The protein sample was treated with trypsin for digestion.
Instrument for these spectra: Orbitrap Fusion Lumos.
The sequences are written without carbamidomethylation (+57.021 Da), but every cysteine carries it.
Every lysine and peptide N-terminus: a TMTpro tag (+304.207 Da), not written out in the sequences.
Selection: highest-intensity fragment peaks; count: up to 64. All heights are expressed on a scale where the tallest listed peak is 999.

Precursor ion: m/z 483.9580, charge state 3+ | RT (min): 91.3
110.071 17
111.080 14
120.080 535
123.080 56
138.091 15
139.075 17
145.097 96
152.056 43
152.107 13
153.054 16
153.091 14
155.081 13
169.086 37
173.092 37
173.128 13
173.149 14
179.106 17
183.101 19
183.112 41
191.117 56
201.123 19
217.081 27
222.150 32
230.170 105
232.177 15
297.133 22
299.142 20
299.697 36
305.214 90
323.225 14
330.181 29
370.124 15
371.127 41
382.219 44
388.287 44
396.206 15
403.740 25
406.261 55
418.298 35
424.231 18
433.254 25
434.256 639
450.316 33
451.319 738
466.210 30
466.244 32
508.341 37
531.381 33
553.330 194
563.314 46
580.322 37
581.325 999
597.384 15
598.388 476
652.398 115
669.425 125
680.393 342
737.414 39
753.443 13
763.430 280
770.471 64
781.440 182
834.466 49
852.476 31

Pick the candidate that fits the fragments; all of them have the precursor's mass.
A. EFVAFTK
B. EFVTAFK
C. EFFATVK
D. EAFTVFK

B

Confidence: confident, 99%
Matched peaks: 451.319: y1 +K; 598.388: y2 +F; 299.697: y2 2+; 669.425: y3 +A; 770.471: y4 +T; 434.256: b1 +E; 581.325: b2 +F; 680.393: b3 +V; 781.440: b4 +T; 852.476: b5 +A; 753.443: y4-NH3; 563.314: b2-H2O; 763.430: b4-H2O; 834.466: b5-H2O; 406.261: a1; 553.330: a2; 652.398: a3; 145.097: TA-CO internal; 155.081: TA-H2O internal; 173.092: TA internal; 173.128: VT-CO internal; 183.112: VT-H2O internal; 201.123: VT internal; 120.080: imm. F; 305.214: whole tag